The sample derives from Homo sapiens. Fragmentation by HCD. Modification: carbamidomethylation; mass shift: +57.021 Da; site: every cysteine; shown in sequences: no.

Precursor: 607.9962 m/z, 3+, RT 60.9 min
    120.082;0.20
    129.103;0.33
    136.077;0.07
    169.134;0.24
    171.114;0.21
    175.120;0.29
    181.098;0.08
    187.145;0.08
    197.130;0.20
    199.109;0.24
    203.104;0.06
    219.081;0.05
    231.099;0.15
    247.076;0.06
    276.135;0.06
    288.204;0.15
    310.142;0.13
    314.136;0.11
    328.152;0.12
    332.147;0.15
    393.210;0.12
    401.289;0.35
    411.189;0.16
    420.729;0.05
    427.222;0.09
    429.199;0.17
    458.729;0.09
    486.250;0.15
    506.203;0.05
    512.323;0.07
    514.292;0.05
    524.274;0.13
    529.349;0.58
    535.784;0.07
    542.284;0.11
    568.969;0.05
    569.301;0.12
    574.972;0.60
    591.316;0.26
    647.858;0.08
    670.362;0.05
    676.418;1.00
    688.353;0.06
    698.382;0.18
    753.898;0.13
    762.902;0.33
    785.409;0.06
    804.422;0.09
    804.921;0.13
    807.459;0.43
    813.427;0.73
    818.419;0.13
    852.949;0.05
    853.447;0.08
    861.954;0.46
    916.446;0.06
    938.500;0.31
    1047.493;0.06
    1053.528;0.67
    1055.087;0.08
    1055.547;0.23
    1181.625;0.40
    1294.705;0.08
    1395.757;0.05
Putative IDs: {"VPTETIKDMMFQLLR": 0.99}
Modifications: none
Precursor error: +7.6 ppm
Residues the ladder does not order: none
Fragment annotation: 120.082 imm(F); 169.134 a2; 171.114 internal-PT-CO; 175.120 y1; 181.098 internal-PT-H2O; 197.130 b2; 199.109 internal-PT; 203.104 internal-TE-CO; 219.081 internal-DM-CO; 231.099 internal-TE; 247.076 internal-DM; 276.135 internal-FQ; 288.204 y2; 310.142 internal-PTE-H2O; 314.136 internal-TET-H2O; 328.152 internal-PTE; 332.147 internal-TET; 401.289 y3; 427.222 b4; 429.199 internal-PTET; 512.323 y4-NH3; 529.349 y4; 542.284 internal-PTETI; 574.972 y14^3; 591.316 y9^2; 647.858 y10^2; 676.418 y5; 698.382 y11^2; 753.898 y12-H2O^2; 762.902 y12^2; 804.422 y13-H2O^2; 804.921 y13-NH3^2; 807.459 y6; 813.427 y13^2; 852.949 y14-H2O^2; 853.447 y14-NH3^2; 861.954 y14^2; 938.500 y7; 1053.528 y8; 1181.625 y9; 1294.705 y10; 1395.757 y11